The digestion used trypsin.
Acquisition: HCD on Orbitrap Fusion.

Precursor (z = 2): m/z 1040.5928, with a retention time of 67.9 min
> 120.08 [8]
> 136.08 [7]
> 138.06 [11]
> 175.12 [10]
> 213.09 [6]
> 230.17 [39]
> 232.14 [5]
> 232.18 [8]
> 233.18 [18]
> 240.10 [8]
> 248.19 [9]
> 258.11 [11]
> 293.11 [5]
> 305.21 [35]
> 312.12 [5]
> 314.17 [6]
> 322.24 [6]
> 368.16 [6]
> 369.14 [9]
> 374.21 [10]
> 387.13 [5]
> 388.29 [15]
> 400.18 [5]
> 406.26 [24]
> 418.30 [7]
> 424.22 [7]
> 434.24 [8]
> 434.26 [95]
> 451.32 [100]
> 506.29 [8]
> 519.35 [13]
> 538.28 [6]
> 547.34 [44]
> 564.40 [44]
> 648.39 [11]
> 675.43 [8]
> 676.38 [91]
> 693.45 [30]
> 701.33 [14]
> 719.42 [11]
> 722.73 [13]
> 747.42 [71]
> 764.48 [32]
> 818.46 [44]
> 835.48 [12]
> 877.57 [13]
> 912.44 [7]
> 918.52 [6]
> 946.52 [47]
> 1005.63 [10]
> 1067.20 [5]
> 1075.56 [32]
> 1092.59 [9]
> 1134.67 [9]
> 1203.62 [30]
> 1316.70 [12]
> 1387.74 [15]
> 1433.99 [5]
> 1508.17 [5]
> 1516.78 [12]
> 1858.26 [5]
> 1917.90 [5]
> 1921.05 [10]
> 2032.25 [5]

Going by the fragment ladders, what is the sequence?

For the precursor at m/z 1040.5928 in charge state 2+, the neutral mass is 2079.171 Da.

y-ion series, C-terminus onward, starting at 19.018 (water plus a proton):
y1 451.32: +432.30 = K(+304.21)
y2 564.40: +113.08 = L/I
y3 693.45: +129.05 = E
y4 764.48: +71.03 = A
y5 877.57: +113.09 = L/I
y6 1005.63: +128.06 = Q
y7 1134.67: +129.04 = E
Step from the last y ion to MH+: 945.51 = an unassigned stretch

Series: b; read from: N-terminus; start: a proton (1.007):
b1 434.26: +433.25 = E with the terminal +304.21
b2 547.34: +113.08 = L/I
b3 676.38: +129.04 = E
b4 747.42: +71.04 = A
b5 818.46: +71.04 = A
b6 946.52: +128.06 = Q
b7 1075.56: +129.04 = E
b8 1203.62: +128.06 = Q
b9 1316.70: +113.08 = L/I
b10 1387.74: +71.04 = A
b11 1516.78: +129.04 = E
End of the b ladder to MH+ - H2O: 545.39 = a gap consistent with K(+304.21) + L/I

Matched to (tmtpro)-ELEAAQEQLAELK(tmtpro), 2079.171 Da calc. The ladders do not distinguish L from I.

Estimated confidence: 99%
Identified fragments:
  451.32 y1
  564.40 y2
  693.45 y3
  764.48 y4
  877.57 y5
  1005.63 y6
  1134.67 y7
  434.26 b1
  547.34 b2
  676.38 b3
  747.42 b4
  818.46 b5
  946.52 b6
  1075.56 b7
  1203.62 b8
  1316.70 b9
  1387.74 b10
  1516.78 b11
  675.43 y3-H2O
  406.26 a1
  519.35 a2
  648.39 a3
  719.42 a4
  918.52 a6
  240.10 int QE-H2O
  258.11 int QE
  314.17 int LEA
  400.18 int EAAQ
  305.21 cleaved tag